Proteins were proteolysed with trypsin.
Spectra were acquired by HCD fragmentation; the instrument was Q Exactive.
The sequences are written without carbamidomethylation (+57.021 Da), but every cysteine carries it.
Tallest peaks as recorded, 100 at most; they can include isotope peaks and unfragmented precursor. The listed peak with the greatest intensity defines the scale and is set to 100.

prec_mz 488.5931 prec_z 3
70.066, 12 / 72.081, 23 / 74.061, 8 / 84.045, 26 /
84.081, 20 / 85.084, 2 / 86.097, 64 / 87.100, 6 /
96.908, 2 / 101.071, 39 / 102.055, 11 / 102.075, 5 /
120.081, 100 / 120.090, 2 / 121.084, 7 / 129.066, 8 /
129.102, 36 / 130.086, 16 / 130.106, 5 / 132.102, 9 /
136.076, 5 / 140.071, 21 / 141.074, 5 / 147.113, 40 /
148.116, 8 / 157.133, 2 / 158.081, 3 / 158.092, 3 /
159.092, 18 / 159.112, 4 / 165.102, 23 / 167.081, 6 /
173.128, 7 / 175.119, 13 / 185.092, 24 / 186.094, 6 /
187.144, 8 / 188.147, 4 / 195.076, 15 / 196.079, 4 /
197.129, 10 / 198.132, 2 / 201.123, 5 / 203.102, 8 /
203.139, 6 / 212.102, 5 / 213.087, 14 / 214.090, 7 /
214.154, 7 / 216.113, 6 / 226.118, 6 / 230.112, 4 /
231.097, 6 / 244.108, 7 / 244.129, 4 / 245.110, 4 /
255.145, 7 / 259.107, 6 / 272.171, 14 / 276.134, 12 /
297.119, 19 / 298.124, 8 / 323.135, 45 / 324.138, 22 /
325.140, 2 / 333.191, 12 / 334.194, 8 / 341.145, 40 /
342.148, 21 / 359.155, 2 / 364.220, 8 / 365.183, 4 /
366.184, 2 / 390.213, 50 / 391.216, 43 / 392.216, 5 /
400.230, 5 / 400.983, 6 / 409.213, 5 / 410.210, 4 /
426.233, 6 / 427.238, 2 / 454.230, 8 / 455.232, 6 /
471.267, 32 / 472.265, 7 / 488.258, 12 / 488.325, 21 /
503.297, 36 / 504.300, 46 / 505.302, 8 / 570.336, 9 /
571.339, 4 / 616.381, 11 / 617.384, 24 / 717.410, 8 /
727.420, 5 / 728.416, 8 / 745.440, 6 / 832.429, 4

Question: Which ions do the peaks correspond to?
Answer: 70.066 = immonium P, 72.081 = immonium V, 84.045 = immonium Q-NH3, 84.081 = immonium K-NH3, 85.084 = immonium K-NH3 isotope, 86.097 = immonium L/I, 87.100 = immonium L/I isotope, 101.071 = immonium Q, 102.075 = immonium Q isotope, 120.081 = immonium F, 121.084 = immonium F isotope, 158.092 = y1-NH3+, 175.119 = y1+, 255.145 = y2-NH3+, 259.107 = b2-NH3+, 272.171 = y2+, 276.134 = b2+, 359.155 = int. DKD, 365.183 = b6-H2O++, 400.230 = y3+, 471.267 = y4+, 570.336 = y5+, 571.339 = y5+ isotope, 717.410 = y6+, 832.429 = y7+

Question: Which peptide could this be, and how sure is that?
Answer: FQLDKDFVAQPR (secure, 99%)

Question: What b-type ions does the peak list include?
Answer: b2.

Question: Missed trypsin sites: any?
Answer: 1, located after K5.

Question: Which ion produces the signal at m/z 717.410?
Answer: mz=717.410; ion=y6+; description=the last 6 residues (FVAQPR), charge 1+